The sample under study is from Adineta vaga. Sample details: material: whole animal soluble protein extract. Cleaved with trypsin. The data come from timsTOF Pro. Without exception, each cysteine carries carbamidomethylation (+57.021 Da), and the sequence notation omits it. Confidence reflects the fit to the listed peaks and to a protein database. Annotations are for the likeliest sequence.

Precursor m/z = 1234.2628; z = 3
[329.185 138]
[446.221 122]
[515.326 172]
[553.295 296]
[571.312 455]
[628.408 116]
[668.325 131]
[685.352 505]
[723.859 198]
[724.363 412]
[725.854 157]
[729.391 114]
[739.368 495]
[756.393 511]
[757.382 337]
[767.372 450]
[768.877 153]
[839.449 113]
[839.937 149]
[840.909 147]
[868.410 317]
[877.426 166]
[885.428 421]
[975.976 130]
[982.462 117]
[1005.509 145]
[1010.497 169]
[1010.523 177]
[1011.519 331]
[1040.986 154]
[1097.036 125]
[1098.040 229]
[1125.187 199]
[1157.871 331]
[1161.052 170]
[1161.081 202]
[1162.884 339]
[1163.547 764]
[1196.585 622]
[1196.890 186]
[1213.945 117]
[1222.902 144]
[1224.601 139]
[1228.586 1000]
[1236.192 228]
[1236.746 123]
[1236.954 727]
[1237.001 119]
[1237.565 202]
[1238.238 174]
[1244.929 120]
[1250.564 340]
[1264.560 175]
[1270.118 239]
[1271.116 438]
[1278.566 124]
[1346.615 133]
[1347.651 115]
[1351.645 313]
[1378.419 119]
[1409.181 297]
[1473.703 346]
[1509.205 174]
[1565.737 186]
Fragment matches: y4+ (446.221); y10+ (1010.523); y14++ (723.859); y15++ +S (767.372); y16++ +F (840.909); y19++ +QAA (975.976); y21++ +IE (1097.036); y22++ +Q (1161.052); y23++ +A (1196.585); y24++ +F (1270.118); y25++ +Y (1351.645); y29++ (1565.737); y31+++ +NE (1125.187); y32+++ +L (1162.884); b5+ (571.312); b6+ +N (685.352); b7+ +A (756.393); b8+ +E (885.428); b5-H2O+ (553.295); b6-NH3+ (668.325); b7-NH3+ (739.368); b8-NH3+ (868.410); b9-NH3+ (982.462); precursor-NH3+++ (1228.586); int(TLN) (329.185)
Peptide call: ITLNENAENYFAQIEQAAFSPAHMPPGIEASPDK (confidence 90%)
Chemical formula: C164H246N42O54S; Explained intensity: 47%; Backbone bonds with an ion: 17 of 33; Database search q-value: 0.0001; Order taken from the database: I1-T2, N4-E5, I14-E15, Q16-A18, P21-M24, P25-A30, S31-K34